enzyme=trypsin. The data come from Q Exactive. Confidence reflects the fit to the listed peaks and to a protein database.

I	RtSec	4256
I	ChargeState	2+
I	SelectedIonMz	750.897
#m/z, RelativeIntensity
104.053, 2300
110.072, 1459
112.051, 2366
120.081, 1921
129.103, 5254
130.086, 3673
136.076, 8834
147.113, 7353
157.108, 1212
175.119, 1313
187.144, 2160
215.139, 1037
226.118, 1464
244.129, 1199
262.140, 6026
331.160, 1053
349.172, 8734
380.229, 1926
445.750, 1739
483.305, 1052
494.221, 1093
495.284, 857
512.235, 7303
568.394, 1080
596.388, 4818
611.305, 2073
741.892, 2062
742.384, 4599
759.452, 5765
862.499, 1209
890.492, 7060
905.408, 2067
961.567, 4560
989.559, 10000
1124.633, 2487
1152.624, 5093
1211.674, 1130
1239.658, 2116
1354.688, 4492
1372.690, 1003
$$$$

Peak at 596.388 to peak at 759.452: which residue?
Observed 163.064, residue mass 163.063, matched to tyrosine (Y).

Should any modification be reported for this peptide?
No, none to report.

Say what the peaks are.
y1 +K (147.113); y2 +D (262.140); y3 +S (349.172); y4 +Y (512.235); y5 +V (611.305); y7 +YM (905.408); b4 (483.305); b5 +I (596.388); b6 +Y (759.452); b6^2+ (380.229); b7 +M (890.492); b7^2+ (445.750); b8 +V (989.559); b8^2+ (495.284); b9 +Y (1152.624); b10 +S (1239.658); b11 +D (1354.688); y1-18 (129.103); y1-17 (130.086); y2-18 (244.129); y3-18 (331.160); y4-18 (494.221); a5 (568.394); a7 (862.499); a8 (961.567); a9 (1124.633); parent-18^2+ (741.892); parent-17^2+ (742.384); immonium M (104.053); immonium Y (136.076)

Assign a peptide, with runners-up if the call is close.
RNVLIYMVYSDK 99%

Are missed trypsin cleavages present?
n = 1; after R1.

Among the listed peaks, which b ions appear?
b4, b5, b6, b7, b8, b9, b10 and b11.

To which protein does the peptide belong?
CreA family protein (F7D13_02500, A0ABX6EEB4, Methylocystis rosea), residues 129 to 140; the same sequence is also encoded elsewhere (other genes: 1).